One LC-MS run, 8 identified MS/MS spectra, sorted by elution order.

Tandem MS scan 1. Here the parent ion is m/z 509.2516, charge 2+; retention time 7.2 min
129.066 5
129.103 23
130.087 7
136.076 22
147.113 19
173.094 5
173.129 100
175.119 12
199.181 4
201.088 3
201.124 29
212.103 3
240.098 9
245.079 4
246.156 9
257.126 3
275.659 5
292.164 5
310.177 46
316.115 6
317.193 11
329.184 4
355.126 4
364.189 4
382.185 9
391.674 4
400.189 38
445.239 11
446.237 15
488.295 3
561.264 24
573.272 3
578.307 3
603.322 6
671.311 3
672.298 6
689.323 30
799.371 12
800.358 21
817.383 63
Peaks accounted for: y1 = 175.119, y2 = 246.156, y3 = 317.193, y4 = 446.237, y5 = 561.264, y6 = 689.323, y7 = 817.383, b2 = 201.124, b3 = 329.184, y6-H2O = 671.311, y6-NH3 = 672.298, y7-H2O = 799.371, y7-NH3 = 800.358, y7-H2O^2 = 400.189, a2 = 173.129, internal EA-CO = 173.094, internal EA = 201.088, internal DE = 245.079, internal QQ = 257.126, internal DEA = 316.115
Assignment: TVQQDEAAR [confident, 99%]
Molecular formula: C40H68N14O17; Precursor mass error: -0.0 ppm; Explained intensity: 67%; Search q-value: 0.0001; From protein: ferroxidase (cp, Q7ZU12); Position in protein: 48-56

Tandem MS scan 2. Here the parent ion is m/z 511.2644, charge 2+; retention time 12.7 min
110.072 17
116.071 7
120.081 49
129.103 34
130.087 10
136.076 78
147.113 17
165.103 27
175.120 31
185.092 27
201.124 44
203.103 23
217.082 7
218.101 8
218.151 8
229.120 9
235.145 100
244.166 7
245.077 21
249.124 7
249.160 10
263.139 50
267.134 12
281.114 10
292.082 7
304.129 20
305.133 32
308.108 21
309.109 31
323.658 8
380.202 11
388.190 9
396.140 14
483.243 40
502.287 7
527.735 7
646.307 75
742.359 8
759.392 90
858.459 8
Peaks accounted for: y1 = 175.120, y4 = 483.243, y5 = 646.307, y5^2 = 323.658, y6 = 759.392, y6^2 = 380.202, y7 = 858.459, b2 = 263.139, y6-NH3 = 742.359, a2 = 235.145, Imm-H = 110.072, Imm-Y = 136.076
Assignment: YVIYGNHR [confident, 99%]
Molecular formula: C47H68N14O12; Precursor mass error: +0.1 ppm; Explained intensity: 51%; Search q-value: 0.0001; From protein: Aminopeptidase NAALADL1 (naaladl1, A2BGQ8); Position in protein: 365-372

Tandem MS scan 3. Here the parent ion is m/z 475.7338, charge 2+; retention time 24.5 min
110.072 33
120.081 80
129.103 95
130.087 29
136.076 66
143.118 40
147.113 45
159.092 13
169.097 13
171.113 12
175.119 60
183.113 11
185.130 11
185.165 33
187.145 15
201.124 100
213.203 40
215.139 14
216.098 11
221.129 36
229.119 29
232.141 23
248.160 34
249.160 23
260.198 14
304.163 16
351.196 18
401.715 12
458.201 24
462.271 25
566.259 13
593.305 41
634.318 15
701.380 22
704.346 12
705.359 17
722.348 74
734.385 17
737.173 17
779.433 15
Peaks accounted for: y1 = 175.119, y4 = 462.271, y5 = 593.305, y6 = 722.348, b2 = 229.119, y6-H2O = 704.346, a2 = 201.124
Assignment: DLEMTVSR [confident, 98%]
Molecular formula: C38H67N11O15S; Precursor mass error: -0.9 ppm; Explained intensity: 28%; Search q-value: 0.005

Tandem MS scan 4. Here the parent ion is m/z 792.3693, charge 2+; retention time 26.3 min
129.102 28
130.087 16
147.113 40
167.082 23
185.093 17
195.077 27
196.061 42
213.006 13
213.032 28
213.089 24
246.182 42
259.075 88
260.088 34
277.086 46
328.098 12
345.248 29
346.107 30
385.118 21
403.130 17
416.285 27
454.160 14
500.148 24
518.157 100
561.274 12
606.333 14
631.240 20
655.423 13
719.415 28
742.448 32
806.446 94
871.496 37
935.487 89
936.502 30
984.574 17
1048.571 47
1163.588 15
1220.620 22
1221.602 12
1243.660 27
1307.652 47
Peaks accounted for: y1 = 147.113, y2 = 246.182, y3 = 345.248, y4 = 416.285, y7 = 719.415, y8 = 806.446, y9 = 935.487, y10 = 1048.571, y11 = 1163.588, y12 = 1220.620, y13 = 1307.652, b2 = 277.086, y1-H2O = 129.102, y1-NH3 = 130.087, y8-CH4SO = 742.448, y10-CH4SO = 984.574, y13-CH4SO = 1243.660, b2-CH4SO = 213.089, b2-H2O = 259.075, b3-H2O = 346.107, b4-H2O = 403.130, b5-H2O = 518.157, b6-H2O = 631.240, internal SGD = 260.088
Assignment: EM[+15.9949]SGDLESGM[+15.9949]VAVVK [confident, 99%]
Molecular formula: C64H110N16O26S2; Precursor mass error: +1.4 ppm; Explained intensity: 74%; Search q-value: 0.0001; From protein: Annexin (anxa11b, A0A8M1PC84); Position in protein: 393-407

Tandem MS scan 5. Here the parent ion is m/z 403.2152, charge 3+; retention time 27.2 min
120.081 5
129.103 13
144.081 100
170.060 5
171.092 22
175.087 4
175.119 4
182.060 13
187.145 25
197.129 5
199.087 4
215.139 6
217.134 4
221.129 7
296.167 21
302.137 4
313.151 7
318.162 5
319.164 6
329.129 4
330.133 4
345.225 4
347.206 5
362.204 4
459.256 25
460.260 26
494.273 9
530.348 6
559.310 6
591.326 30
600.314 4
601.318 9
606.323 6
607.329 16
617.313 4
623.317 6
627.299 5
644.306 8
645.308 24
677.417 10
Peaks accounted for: y1 = 175.119, y3 = 345.225, y4 = 460.260, y5 = 623.317, a2 = 215.139
Assignment: ELVDKYDGLR [fairly confident, 90%]
Molecular formula: C53H86N14O18; Precursor mass error: -0.6 ppm; Explained intensity: 10%; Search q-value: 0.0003; From protein: Apolipoprotein A-II (apoa2, B3DFP9); Position in protein: 28-37

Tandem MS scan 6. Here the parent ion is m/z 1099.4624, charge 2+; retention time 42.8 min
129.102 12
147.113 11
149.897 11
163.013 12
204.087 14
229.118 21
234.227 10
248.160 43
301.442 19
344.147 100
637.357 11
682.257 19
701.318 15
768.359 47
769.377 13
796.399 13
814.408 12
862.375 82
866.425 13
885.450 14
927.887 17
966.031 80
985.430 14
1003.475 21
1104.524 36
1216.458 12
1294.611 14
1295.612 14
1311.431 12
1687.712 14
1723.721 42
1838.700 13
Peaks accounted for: y1 = 147.113, y2 = 248.160, y5 = 637.357, y7 = 866.425, y8 = 1003.475, y11 = 1294.611, y15 = 1723.721, y15^2 = 862.375, y16^2 = 927.887, b2 = 229.118, b3 = 344.147, y1-H2O = 129.102, y11 isotope = 1295.612
Assignment: VEDMPGDC[+57.0215]GYAHNDEFITK [confident, 99%]
Molecular formula: C93H136N24O34S2; Precursor mass error: +0.5 ppm; Explained intensity: 51%; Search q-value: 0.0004; From protein: F-box only protein 2 (fbxo2, B0BLX4); Position in protein: 30-48

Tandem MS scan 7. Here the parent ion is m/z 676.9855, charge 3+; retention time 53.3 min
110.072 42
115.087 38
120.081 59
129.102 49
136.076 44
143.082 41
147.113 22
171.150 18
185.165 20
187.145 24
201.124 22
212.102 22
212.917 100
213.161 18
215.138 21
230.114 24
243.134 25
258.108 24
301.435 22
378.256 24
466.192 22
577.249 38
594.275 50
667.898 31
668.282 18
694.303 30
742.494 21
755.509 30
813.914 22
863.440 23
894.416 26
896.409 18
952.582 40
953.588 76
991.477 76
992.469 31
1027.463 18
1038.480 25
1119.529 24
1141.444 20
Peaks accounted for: y3 = 466.192, y5 = 694.303, y7 = 894.416, y8 = 991.477, y9 = 1119.529, b2 = 143.082, b3 = 258.108, b9 = 1038.480, a2 = 115.087, a3 = 230.114, Imm-H = 110.072
Assignment: AADIEC[+57.0215]HLQPTVIDC[+57.0215]MR [fairly confident, 90%]
Molecular formula: C83H137N25O28S3; Precursor mass error: +5.9 ppm; Explained intensity: 29%; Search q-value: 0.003; From protein: Serotransferrin (tfa, B8JL43); Position in protein: 45-61

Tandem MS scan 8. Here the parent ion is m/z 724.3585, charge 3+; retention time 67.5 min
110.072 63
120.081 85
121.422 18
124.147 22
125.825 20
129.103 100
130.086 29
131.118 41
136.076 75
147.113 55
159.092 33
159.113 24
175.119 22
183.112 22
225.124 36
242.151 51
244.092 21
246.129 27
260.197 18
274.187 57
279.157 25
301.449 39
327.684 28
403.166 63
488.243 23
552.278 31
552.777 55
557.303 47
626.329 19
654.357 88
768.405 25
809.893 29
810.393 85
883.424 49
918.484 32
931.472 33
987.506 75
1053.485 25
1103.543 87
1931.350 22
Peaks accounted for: y1 = 175.119, y2 = 274.187, y5 = 557.303, y5^2 = 279.157, y6 = 654.357, y6^2 = 327.684, y7 = 768.405, y8 = 883.424, b8^2 = 488.243, Imm-F = 120.081
Assignment: LKDEDFVQELADNPPADVR [fairly confident, 90%]
Molecular formula: C94H147N25O34; Precursor mass error: -0.3 ppm; Explained intensity: 26%; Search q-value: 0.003; From protein: Alpha-1,3-mannosyl-glycoprotein 4-beta-N-acetylglucosaminyltransferase C (mgat4c, Q5U3T0); Position in protein: 299-317

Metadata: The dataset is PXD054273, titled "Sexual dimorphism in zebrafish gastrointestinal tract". The biological source of the sample is Danio rerio. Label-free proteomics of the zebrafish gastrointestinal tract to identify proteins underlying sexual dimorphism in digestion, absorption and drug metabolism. Experimental condition: material: gastrointestinal tract. Enzymatic digestion was performed using trypsin. MS/MS on Q Exactive HF, fragmentation by HCD.